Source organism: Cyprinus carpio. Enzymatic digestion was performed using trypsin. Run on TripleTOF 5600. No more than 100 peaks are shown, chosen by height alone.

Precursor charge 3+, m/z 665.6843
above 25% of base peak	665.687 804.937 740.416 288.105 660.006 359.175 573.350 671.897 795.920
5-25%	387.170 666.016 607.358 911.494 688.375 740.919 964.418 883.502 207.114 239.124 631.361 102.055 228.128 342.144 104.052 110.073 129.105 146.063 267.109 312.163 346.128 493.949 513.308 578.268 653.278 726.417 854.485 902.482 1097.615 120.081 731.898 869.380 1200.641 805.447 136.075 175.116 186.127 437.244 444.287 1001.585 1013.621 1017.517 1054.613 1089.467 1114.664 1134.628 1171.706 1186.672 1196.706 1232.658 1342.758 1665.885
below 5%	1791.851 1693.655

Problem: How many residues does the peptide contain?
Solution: 16 residues long.

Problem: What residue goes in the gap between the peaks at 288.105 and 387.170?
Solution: The difference is 99.065, which corresponds to valine (V), residue mass 99.068.

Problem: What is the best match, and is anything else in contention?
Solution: (ac)-MNVEHEVTLLVDEIRR
P(correct): 99%

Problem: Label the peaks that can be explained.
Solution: 175.116 y_1, 573.350 y_4, 688.375 y_5, 1013.621 y_8, 1114.664 y_9, 607.358 y_10(2+), 1342.758 y_11, 671.897 y_11(2+), 740.416 y_12(2+), 804.937 y_13(2+), 854.485 y_14(2+), 911.494 y_15(2+), 288.105 b_2, 387.170 b_3, 653.278 b_5, 883.502 y_7-NH3, 1097.615 y_9-NH3, 1196.706 y_10-NH3, 731.898 y_12-NH3(2+), 795.920 y_13-H2O(2+), 902.482 y_15-H2O(2+), 964.418 b_8-H2O, 146.063 a_1, 359.175 a_3, 660.006 prec-NH3(3+), 665.687 prec(3+), 267.109 int. EH, 102.055 immonium E, 104.052 immonium M, 110.073 immonium H, 666.016 prec(3+) isotope, 740.919 y_12(2+) isotope

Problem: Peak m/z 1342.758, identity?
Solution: m/z 1342.758, ion y_11, the last 11 residues (EVTLLVDEIRR), charge 1+.

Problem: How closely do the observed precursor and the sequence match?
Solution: The mass error is +2.8 ppm, as the calculated m/z is 665.6824.

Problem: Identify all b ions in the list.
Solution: b2, b3 and b5.